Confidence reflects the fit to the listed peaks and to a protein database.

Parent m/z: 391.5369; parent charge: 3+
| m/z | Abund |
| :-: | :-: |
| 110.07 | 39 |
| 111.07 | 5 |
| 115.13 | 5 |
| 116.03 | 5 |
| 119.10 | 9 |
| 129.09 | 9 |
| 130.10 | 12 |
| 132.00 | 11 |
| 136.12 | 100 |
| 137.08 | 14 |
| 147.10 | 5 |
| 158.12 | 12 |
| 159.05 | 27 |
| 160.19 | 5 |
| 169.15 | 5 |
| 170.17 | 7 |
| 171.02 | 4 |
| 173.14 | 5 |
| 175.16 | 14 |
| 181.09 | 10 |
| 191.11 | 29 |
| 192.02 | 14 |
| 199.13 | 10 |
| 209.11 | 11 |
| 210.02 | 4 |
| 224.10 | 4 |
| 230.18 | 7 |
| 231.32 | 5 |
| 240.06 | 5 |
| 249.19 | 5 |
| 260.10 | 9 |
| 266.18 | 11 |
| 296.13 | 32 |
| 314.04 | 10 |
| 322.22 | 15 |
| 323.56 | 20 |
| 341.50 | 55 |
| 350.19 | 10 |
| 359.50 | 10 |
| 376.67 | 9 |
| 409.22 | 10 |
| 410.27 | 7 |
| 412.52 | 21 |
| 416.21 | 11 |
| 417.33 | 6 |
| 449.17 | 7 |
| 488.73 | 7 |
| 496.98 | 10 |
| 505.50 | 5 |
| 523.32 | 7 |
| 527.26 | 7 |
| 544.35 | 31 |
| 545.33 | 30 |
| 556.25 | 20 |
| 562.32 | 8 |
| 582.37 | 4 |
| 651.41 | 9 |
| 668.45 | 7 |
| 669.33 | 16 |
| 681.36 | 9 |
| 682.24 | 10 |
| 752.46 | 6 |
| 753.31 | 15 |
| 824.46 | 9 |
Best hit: YWAAHQQLR - confident, 99%
PTMs: none | Theoretical neutral mass: 1171.5887 Da | Precursor error: +0.2 ppm | Explained intensity: 43% | Cleavages seen: 7 of 8 | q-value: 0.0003 | Neutral mass: 1171.589 Da | Order taken from the database: Q7-L8
Fragment matches:
- 136.12: immonium Y
- 341.50: y5^2
- 110.07: immonium H
- 544.35: y4
- 159.05: immonium W
- 412.52: y7^2
- 322.22: a2
- 175.16: y1
- 158.12: y1-NH3
- 416.21: y3
- 350.19: b2
- 376.67: y6^2
- 681.36: y5
- 752.46: y6
- 505.50: y8^2

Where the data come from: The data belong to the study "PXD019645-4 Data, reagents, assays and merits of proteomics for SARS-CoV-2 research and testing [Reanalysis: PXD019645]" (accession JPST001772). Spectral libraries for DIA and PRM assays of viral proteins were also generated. Enzyme used for proteolysis: trypsin. The instrument in this experiment was Orbitrap Fusion Lumos. The fragment scans are low resolution (about ±0.5 m/z).